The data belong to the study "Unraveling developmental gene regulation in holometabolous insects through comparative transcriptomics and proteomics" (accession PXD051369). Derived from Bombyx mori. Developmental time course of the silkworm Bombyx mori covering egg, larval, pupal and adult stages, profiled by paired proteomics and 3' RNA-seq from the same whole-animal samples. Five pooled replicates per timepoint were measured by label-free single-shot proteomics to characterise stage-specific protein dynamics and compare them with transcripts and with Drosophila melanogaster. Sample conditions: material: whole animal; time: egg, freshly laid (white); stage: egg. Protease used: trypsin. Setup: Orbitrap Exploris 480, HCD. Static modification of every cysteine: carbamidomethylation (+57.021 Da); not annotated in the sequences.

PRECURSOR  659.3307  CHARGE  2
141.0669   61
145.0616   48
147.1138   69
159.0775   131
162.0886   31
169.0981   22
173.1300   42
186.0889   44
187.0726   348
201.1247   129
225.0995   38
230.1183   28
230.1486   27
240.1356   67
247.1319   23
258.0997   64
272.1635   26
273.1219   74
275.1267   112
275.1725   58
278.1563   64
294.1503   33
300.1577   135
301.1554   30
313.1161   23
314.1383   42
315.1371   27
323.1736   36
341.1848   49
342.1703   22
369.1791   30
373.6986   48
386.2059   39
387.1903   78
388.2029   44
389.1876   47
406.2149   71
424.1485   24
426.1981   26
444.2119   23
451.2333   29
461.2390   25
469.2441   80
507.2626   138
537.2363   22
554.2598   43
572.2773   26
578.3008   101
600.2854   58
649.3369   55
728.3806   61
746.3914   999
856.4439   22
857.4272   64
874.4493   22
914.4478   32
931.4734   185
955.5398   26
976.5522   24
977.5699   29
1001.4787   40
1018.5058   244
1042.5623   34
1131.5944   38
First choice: GEISGQPAATQMK (confidence 99%)
Calculated mass: 1316.6395 Da
Precursor mass error: +5.6 ppm
Matched intensity: 82%
Protein match: SCP-related protein (733073, Q152R4)
Position in protein: 47-59
Observed mass: 1316.647 Da
Order taken from the database: G1-E2
Assignments:
  145.0616 internal SG
  147.1138 y1
  159.0775 a2
  169.0981 internal PA
  173.1300 internal IS-CO
  186.0889 internal GQ
  187.0726 b2
  201.1247 internal IS
  240.1356 internal PAA
  272.1635 a3
  273.1219 internal SGQ
  278.1563 y2
  300.1577 b3
  301.1554 internal ATQ
  341.1848 internal PAAT
  369.1791 b4-H2O
  373.6986 y7^2
  386.2059 internal ISGQ
  387.1903 b4
  388.2029 y3-H2O
  389.1876 y3-NH3
  406.2149 y3
  426.1981 b5-H2O
  444.2119 b5
  469.2441 internal PAATQ
  507.2626 y4
  554.2598 b6-H2O
  572.2773 b6
  578.3008 y5
  600.2854 internal PAATQM
  649.3369 y6
  728.3806 y7-H2O
  746.3914 y7
  856.4439 y8-H2O
  857.4272 y8-NH3
  874.4493 y8
  914.4478 y9-NH3
  931.4734 y9
  1001.4787 y10-NH3
  1018.5058 y10
  1131.5944 y11